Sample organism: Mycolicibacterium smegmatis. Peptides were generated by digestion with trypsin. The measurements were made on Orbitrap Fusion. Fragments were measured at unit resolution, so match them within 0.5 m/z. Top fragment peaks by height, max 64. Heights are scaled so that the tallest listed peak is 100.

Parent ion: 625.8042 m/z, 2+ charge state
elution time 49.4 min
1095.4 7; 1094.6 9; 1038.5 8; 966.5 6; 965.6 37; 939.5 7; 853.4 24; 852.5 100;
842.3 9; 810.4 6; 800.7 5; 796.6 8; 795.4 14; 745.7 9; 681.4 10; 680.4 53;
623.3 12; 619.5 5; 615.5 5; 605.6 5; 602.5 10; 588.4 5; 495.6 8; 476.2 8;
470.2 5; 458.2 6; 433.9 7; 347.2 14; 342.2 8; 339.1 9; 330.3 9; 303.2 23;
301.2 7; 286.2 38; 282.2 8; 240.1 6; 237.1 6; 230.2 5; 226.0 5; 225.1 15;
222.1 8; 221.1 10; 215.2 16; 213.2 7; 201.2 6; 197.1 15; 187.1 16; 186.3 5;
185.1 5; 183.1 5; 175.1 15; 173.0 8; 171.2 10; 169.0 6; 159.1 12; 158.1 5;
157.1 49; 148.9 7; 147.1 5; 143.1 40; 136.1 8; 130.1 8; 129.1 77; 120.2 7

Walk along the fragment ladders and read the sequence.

Converting the precursor at m/z 625.8042 (2+) to neutral mass gives 1249.594 Da.

Reading the y ions from the C-terminus, with water plus a proton (19.018) as the start:
y1 175.1: +156.1 = R
y3 347.2: +172.1 = tentatively A + T, or D + G, order unknown
y4 476.2: +129.0 = E
y5 623.3: +147.1 = F
y6 680.4: +57.1 = G
y7 795.4: +115.0 = D
y8 852.5: +57.1 = G
y9 965.6: +113.1 = L/I
y10 1094.6: +129.0 = E
From the end of the y ladder to the whole peptide (MH+): 156.0 = tentatively R, or G + V, order unknown

The b series goes from the N-terminus, and its starting value is a proton (1.007):
b? 157.1: +156.1 = tentatively R, or G + V, order unknown
b? 286.2: +129.1 = E

Putting the steps together: [156.1 Da]ELGDGFE[172.1 Da]R. This is not a full sequence. Each L may be isoleucine.

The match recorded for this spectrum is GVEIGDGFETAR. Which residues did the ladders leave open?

156.1 Da is GV, whose residues add up to 156.090.
172.1 Da is TA, whose residues add up to 172.085.
The whole peptide comes to 1249.594 Da, against 1249.594 measured.

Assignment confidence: 99%
Annotated peaks:
| m/z | ion |
|---|---|
| 120.2 | immonium F |
| 129.1 | a2 |
| 157.1 | b2 |
| 175.1 | y1 |
| 286.2 | b3 |
| 330.3 | y3-NH3 |
| 347.2 | y3 |
| 458.2 | y4-H2O |
| 476.2 | y4 |
| 623.3 | y5 |
| 680.4 | y6 |
| 681.4 | y6 iso1 |
| 795.4 | y7 |
| 796.6 | y7 iso1 |
| 852.5 | y8 |
| 853.4 | y8 iso1 |
| 965.6 | y9 |
| 966.5 | y9 iso1 |
| 1094.6 | y10 |
| 1095.4 | y10 iso1 |